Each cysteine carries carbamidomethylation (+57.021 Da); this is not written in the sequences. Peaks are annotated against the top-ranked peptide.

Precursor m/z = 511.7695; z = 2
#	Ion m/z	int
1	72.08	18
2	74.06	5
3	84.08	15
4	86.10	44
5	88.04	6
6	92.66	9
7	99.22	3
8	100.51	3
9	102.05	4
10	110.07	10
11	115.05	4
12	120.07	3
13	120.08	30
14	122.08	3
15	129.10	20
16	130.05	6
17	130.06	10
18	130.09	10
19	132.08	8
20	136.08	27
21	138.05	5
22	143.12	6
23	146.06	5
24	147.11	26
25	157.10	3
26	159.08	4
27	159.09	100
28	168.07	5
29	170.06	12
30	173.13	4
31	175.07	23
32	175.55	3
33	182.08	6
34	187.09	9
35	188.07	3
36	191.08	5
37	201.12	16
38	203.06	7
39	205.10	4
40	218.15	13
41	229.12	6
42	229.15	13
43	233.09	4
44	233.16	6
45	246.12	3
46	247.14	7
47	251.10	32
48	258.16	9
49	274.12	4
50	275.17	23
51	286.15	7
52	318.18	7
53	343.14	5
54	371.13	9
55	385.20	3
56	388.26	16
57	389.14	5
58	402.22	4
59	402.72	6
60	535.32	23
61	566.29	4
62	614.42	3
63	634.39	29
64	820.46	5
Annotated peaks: 147.11 -> y1 +K; 218.15 -> y2 +A; 275.17 -> y3 +G; 388.26 -> y4 +I; 535.32 -> y5 +F; 634.39 -> y6 +V; 820.46 -> y7 +W; 203.06 -> b2 +DS; 389.14 -> b3 +W; 129.10 -> y1-H2O; 130.09 -> y1-NH3; 201.12 -> y2-NH3; 402.22 -> y7-NH3^2; 371.13 -> b3-H2O; 88.04 -> a1; 175.07 -> a2; 246.12 -> internal SW-CO; 247.14 -> internal VF; 258.16 -> internal WV-CO; 274.12 -> internal SW; 286.15 -> internal WV; 318.18 -> internal FIG; 72.08 -> imm(V); 84.08 -> imm(K-NH3); 86.10 -> imm(L/I); 120.08 -> imm(F); 159.09 -> imm(W)
Candidate: DSWVFIGAK
Probability correct: 99%
Modifications: none
Theoretical neutral mass: 1021.5233 Da
Mass error: +1.1 ppm
Matched intensity: 66%
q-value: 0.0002
Source protein: Protein FAM3D (FAM3D, Q96BQ1)
Residues the ladder does not order: D1-S2

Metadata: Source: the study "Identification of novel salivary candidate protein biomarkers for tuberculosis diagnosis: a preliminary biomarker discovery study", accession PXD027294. The analysed material came from Homo sapiens. Sample details: material: saliva. Proteolysis: trypsin. Instrument: Q Exactive (fragmentation by HCD).